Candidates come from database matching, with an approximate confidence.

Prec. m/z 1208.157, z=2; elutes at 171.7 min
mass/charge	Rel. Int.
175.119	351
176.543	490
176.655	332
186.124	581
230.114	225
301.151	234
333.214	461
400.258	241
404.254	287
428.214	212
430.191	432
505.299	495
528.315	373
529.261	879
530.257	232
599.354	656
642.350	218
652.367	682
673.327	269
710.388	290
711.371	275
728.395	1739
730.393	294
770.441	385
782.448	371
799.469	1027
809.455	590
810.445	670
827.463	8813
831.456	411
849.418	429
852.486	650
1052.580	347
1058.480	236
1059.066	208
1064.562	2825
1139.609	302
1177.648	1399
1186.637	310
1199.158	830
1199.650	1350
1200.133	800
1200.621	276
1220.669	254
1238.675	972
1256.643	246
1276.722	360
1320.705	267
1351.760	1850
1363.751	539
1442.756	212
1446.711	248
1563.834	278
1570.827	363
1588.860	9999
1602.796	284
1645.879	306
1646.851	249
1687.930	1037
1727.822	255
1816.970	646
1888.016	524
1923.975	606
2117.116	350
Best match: [+57.0215]-KLTQAEVPQSVLPDTVFTASVK
Match confidence: tentative
Could also be: K[+57.0215]LTQAEVPQSVLPDTVFTASVK - speculative
Measured neutral mass: 2414.299 Da
Identified fragments, assuming the first: b1 = 186.124 | int. TQ = 230.114 | int. TQA = 301.151 | y3 = 333.214 | b3 = 400.258 | y4 = 404.254 | int. QAEV = 428.214 | int. TQAE = 430.191 | y5 = 505.299 | b4 = 528.315 | b5 = 599.354 | y6 = 652.367 | b6-H2O = 710.388 | b6-NH3 = 711.371 | b6 = 728.395 | a7 = 799.469 | b7-H2O = 809.455 | b7-NH3 = 810.445 | b7 = 827.463 | y8 = 852.486 | b9 = 1052.580 | y20++ = 1059.066 | y10 = 1064.562 | b10 = 1139.609 | y11 = 1177.648 | prec-H2O++ = 1199.158 | prec-NH3++ = 1199.650 | b11-H2O = 1220.669 | b11 = 1238.675 | y12 = 1276.722 | b12 = 1351.760 | y13 = 1363.751 | b14 = 1563.834 | y15 = 1588.860 | y16 = 1687.930 | y17 = 1816.970 | y18 = 1888.016 | y20 = 2117.116

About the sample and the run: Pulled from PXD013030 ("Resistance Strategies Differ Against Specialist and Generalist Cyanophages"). The sample: organism: Synechococcus; treatment: cyanophage infection. Digestion enzyme: trypsin. The peptide ions were fragmented by HCD; the mass spectrometer was Q Exactive.